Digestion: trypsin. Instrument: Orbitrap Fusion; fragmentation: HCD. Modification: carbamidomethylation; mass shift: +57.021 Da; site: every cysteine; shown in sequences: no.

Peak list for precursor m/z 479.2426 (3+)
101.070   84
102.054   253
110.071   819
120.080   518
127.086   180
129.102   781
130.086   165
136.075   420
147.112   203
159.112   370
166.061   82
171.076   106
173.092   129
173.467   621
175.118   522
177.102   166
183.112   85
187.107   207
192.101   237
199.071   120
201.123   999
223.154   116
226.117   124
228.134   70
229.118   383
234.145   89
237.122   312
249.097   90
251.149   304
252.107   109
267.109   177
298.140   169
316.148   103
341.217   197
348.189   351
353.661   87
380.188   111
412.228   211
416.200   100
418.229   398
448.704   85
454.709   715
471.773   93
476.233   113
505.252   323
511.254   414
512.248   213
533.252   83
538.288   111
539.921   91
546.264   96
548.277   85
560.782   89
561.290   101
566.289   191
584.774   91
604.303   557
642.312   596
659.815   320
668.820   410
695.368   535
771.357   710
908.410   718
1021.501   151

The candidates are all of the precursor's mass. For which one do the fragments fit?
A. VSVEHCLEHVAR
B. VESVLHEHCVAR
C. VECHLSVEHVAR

Result: B, VESVLHEHCVAR.

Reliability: confident
Marked peaks:
mz,ion
102.054,imm. E
110.071,imm. H
159.112,int SV-CO
175.118,y1
187.107,int SV
201.123,a2
223.154,int LH-CO
229.118,b2
249.097,int HE-H2O
251.149,int LH
267.109,int HE
298.140,b3-H2O
316.148,b3
454.709,y7 2+
505.252,y4
511.254,y8 2+
560.782,y9 2+
561.290,y9 2+ isotope
604.303,y10 2+
642.312,y5
659.815,y11-H2O 2+
668.820,y11 2+
771.357,y6
908.410,y7
1021.501,y8